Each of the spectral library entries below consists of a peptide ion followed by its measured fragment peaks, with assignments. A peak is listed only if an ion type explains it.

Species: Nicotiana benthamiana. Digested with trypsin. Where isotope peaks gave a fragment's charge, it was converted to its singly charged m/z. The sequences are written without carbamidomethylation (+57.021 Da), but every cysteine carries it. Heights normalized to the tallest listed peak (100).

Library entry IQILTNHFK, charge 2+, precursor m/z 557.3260
-----
101.0710, 7 [imm(Q)]
110.0712, 5 [imm(H)]
120.0807, 14 [imm(F)]
129.1022, 58 [y_1-18]
130.0863, 4 [y_1-17]
147.1128, 16 [y_1]
214.1548, 10 [a_2]
225.1233, 17 [b_2-17]
242.1498, 72 [b_2]
294.1814, 7 [y_2]
353.1570, 2 [int. TNH]
355.2346, 12 [b_3]
431.2409, 10 [y_3]
436.7546, 3 [y_7(2+)]
466.2414, 3 [int. LTNH]
491.7773, 16 [y_8-18(2+)]
500.2284, 3 [int. TNHF]
545.2811, 5 [y_4]
646.3292, 25 [y_5]
742.3956, 5 [y_6-17]
759.4147, 52 [y_6]
854.4935, 3 [y_7-18]
855.4737, 10 [y_7-17]
872.4979, 100 [y_7]
983.5345, 43 [y_8-17]
1000.5574, 11 [y_8]
-----
Estimated probability: 99%

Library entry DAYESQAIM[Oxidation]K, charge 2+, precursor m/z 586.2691
-----
101.0710, 2 [imm(Q)]
102.0550, 2 [imm(E)]
129.1020, 8 [y_1-18]
130.0861, 4 [y_1-17]
136.0755, 100 [imm(Y)]
147.1127, 12 [y_1]
159.0762, 26 [a_2]
187.0712, 17 [b_2]
207.1124, 5 [int. AY-28]
216.0979, 2 [int. SQ]
230.1500, 2 [y_2-64]
235.1078, 2 [int. AY]
265.1180, 15 [int. YE-28]
287.1346, 3 [int. SQA]
293.1129, 17 [int. YE]
294.1479, 17 [y_2]
343.2344, 1 [y_3-64]
350.1341, 9 [b_3]
380.1469, 1 [int. YES]
400.2183, 2 [int. SQAI]
407.2322, 8 [y_3]
414.2706, 2 [y_4-64]
416.1764, 4 [int. ESQA]
478.2690, 9 [y_4]
479.1770, 3 [b_4]
542.3293, 2 [y_5-64]
589.3030, 3 [y_5-17]
606.3281, 5 [y_5]
629.3607, 18 [y_6-64]
675.3506, 1 [y_6-18]
676.3328, 1 [y_6-17]
693.3588, 46 [y_6]
758.4012, 17 [y_7-64]
765.3071, 1 [b_7]
804.3893, 8 [y_7-18]
822.4018, 38 [y_7]
921.4667, 8 [y_8-64]
967.4526, 7 [y_8-18]
985.4658, 23 [y_8]
-----
Estimated probability: 99%

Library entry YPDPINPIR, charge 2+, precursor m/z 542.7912
-----
136.0755, 54 [imm(Y)]
175.1187, 17 [y_1]
233.1282, 10 [a_2]
261.1229, 6 [b_2]
288.2022, 5 [y_2]
376.1501, 10 [b_3]
385.2560, 6 [y_3]
499.2982, 11 [y_4]
612.3824, 4 [y_5]
709.4343, 100 [y_6]
824.4639, 33 [y_7]
921.5141, 37 [y_8]
-----
Estimated probability: 99%

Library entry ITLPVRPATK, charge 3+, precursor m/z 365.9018
-----
129.1021, 22 [y_1-18]
130.0861, 10 [y_1-17]
147.1126, 22 [y_1]
187.1438, 33 [a_2]
197.1281, 13 [b_2-18]
215.1387, 17 [b_2]
389.2500, 11 [b_7(2+)]
671.4197, 3 [y_6]
750.4591, 4 [y_7-18]
768.4716, 100 [y_7]
881.5556, 14 [y_8]
982.6018, 4 [y_9]
-----
Estimated probability: 99%

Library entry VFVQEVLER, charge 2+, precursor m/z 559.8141
-----
101.0708, 3 [imm(Q)]
102.0549, 1 [imm(E)]
120.0807, 40 [imm(F)]
175.1188, 14 [y_1]
185.1647, 1 [int. VL-28]
200.1389, 1 [int. VQ-28]
213.1596, 1 [int. VL]
215.1390, 2 [int. LE-28]
219.1491, 66 [a_2]
228.1342, 9 [int. VQ]
243.1335, 1 [int. LE]
247.1440, 56 [b_2]
258.1083, 2 [int. QE]
304.1613, 5 [y_2]
346.2123, 4 [b_3]
357.1763, 5 [int. VQE]
375.2025, 2 [int. FVQ]
417.2453, 9 [y_3]
456.2440, 2 [int. VQEV]
504.2441, 2 [int. FVQE]
516.3138, 17 [y_4]
603.3133, 2 [b_5]
627.3426, 3 [y_5-18]
645.3560, 43 [y_5]
755.4042, 13 [y_6-18]
756.3883, 14 [y_6-17]
773.4145, 84 [y_6]
855.4598, 2 [y_7-17]
872.4827, 100 [y_7]
1002.5206, 1 [y_8-17]
1019.5512, 22 [y_8]
-----
Estimated probability: 99%